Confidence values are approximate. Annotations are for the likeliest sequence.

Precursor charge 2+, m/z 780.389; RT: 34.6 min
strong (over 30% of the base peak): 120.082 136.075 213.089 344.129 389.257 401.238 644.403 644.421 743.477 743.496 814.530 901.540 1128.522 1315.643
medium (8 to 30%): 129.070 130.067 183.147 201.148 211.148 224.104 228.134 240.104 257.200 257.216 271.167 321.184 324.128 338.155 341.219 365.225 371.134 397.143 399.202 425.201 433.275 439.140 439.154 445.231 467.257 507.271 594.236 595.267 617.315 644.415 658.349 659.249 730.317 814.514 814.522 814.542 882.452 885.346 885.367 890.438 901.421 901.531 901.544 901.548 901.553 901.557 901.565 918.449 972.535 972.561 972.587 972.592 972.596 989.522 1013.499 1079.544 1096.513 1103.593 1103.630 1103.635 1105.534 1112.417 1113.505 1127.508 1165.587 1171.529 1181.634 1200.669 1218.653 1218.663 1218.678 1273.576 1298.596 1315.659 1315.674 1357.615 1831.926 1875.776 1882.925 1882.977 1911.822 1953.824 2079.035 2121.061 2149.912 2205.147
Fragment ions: 389.257 is y3 +RTL, 644.403 is y6 +AAI, 743.477 is y7 +V, 814.514 is y8 +A, 901.548 is y9 +S, 972.587 is y10 +A, 1103.630 is y11 +M, 1218.653 is y12 +D, 658.349 is y13 2+ +P, 1171.529 is b12, 439.140 is b4-H2O
Peptide: EDPDMASAVAAIRTL
Certainty: fairly confident
Mods: none | Elemental formula: C65H110N18O24S | Monoisotopic mass: 1558.7661 Da | Matched intensity: 14% | Bond coverage: 9 of 14 | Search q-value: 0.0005 | Protein: Translation initiation factor eIF2B subunit alpha (EIF2B1, Q14232) | Position in protein: 16-30

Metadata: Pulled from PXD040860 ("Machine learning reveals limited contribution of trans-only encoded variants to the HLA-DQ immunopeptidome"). The analysed material came from Homo sapiens. The sample: run type: fraction series; strain: IHW09090; material: HLA-homozygous B lymphoblastoid cells; medium: RPMI with 15% fetal bovine serum and sodium pyruvate; extract: HLA-DQ-bound peptides (SPVL3 antibody affinity eluate); fraction: RP-HPLC fraction 24. No protease digestion was performed before the peptides were measured. Run on TripleTOF 5600.